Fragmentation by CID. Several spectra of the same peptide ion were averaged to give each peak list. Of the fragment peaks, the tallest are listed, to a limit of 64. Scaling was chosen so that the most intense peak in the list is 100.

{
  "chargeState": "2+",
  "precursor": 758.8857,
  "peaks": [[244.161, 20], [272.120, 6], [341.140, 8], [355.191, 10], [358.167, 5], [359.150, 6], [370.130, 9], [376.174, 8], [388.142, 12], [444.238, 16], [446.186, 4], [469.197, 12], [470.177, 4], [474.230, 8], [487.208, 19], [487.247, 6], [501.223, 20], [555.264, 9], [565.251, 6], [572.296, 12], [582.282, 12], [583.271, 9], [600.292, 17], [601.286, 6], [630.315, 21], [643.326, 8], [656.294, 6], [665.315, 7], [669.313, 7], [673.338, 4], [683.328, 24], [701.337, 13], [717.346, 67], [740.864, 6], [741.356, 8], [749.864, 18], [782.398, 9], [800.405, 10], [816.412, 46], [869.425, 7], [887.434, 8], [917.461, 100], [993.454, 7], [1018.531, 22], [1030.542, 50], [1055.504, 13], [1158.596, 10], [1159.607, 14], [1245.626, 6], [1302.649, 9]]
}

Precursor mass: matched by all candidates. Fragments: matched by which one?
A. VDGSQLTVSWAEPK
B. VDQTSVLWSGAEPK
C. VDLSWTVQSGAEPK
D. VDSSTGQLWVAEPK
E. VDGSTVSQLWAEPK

Best fit: A

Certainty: almost certain
Peak assignments: {"y_2": 244.161, "b_3": 272.120, "b_4-H2O": 341.140, "y_3-H2O": 355.191, "b_4": 359.150, "int(DGSQ)": 388.142, "y_4": 444.238, "b_5-H2O": 469.197, "b_5-NH3": 470.177, "int(TVSW)": 474.230, "b_5": 487.208, "a_6": 572.296, "b_6-H2O": 582.282, "b_6": 600.292, "b_6 M+1": 601.286, "y_5": 630.315, "a_7": 673.338, "b_7-H2O": 683.328, "b_7": 701.337, "y_6": 717.346, "p-H2O++": 749.864, "b_8-H2O": 782.398, "b_8": 800.405, "y_7": 816.412, "b_9-H2O": 869.425, "b_9": 887.434, "y_8": 917.461, "y_9": 1030.542, "b_10-H2O": 1055.504, "y_10": 1158.596, "y_11": 1245.626, "y_12": 1302.649}